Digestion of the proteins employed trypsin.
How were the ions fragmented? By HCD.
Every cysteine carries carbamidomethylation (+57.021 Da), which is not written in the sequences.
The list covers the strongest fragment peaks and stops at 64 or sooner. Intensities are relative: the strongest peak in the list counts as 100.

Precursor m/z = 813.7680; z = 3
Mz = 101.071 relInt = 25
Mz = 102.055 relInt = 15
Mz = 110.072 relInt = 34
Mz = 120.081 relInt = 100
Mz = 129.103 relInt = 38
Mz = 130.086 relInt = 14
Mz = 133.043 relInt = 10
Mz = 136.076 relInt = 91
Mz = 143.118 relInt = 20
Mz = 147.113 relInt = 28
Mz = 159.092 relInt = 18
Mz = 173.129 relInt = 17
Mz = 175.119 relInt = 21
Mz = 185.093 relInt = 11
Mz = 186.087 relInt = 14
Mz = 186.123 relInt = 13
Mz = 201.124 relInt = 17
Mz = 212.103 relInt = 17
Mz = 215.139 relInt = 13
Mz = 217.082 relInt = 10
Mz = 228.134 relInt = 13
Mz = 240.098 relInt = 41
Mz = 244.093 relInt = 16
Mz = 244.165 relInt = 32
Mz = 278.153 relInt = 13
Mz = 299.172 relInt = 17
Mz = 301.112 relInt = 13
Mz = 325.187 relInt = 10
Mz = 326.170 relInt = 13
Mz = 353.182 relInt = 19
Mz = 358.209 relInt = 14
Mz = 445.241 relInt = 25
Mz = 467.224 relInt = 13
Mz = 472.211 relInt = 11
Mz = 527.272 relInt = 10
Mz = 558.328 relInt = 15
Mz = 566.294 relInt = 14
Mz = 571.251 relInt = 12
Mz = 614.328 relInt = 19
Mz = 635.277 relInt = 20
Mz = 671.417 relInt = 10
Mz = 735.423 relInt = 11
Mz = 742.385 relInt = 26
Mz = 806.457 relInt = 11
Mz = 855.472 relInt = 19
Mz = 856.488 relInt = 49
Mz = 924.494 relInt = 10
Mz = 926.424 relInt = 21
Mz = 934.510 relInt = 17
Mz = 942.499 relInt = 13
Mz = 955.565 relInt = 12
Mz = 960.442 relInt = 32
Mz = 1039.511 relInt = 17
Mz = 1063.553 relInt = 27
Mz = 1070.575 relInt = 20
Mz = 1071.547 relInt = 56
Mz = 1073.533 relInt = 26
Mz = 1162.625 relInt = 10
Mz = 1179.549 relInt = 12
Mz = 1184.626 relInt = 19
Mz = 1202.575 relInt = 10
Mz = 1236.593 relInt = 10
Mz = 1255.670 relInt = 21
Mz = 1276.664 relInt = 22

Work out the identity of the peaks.
y1 +K at 147.113, y2 +P at 244.165, y3 +N at 358.209, y4 +S at 445.241, y5 +L at 558.328, y6 +L at 671.417, y8 +GQ at 856.488, y9 +V at 955.565, y10 +D at 1070.575, y12 +GQ at 1255.670, b5 at 614.328, b6 +Q at 742.385, b7 +L at 855.472, b8 +S at 942.499, b9 +E at 1071.547, b10 +I at 1184.626, y1-H2O at 129.103, y1-NH3 at 130.086, b8-H2O at 924.494, b9-H2O^2+ at 527.272, IGQ internal at 299.172, Imm-Q at 101.071, Imm-E at 102.055

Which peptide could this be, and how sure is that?
RQTLDQLSEIGQDVGQLLSNPK, probability 0.99

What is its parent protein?
Utrophin (Utrn, E9Q6R7, Mus musculus), residues 584 to 605.

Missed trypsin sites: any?
1 left uncut: after R1.